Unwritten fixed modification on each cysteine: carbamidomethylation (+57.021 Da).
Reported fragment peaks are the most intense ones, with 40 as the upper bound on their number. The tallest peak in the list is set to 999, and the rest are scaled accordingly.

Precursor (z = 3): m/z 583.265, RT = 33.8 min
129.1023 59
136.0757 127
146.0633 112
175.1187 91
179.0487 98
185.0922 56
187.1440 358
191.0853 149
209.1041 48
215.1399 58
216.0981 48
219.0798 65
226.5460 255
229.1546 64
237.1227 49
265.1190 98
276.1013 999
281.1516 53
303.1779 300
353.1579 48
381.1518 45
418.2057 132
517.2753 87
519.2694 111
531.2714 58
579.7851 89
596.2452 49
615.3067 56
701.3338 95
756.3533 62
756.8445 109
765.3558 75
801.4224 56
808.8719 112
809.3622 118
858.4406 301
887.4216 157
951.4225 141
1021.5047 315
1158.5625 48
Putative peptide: MSQGDAHYGGNLVDGAR
Posterior probability: 99%
Mods: none; Monoisotopic mass: 1746.7744 Da; Bonds covered: 12 of 16; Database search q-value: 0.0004; Taxon: Fervidobacterium changbaicum; Neutral mass: 1746.773 Da
Peak assignments:
136.0757,imm. Y
175.1187,y1
191.0853,a2
209.1041,int. AH
216.0981,int. SQ
219.0798,b2
303.1779,y3
381.1518,int. GDAH
418.2057,y4
517.2753,y5
579.7851,y11++
615.3067,y12++
701.3338,y14++
756.3533,y15-H2O++
756.8445,y15-NH3++
765.3558,y15++
801.4224,y8
808.8719,y16++
858.4406,y9
1021.5047,y10
1158.5625,y11

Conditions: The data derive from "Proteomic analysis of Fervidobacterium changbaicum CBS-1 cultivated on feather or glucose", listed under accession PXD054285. Sample species: Fervidobacterium changbaicum. Sample conditions: strain: CBS-1; genome: CP026721. Protease used: trypsin. MS/MS acquired on Orbitrap Exploris 480.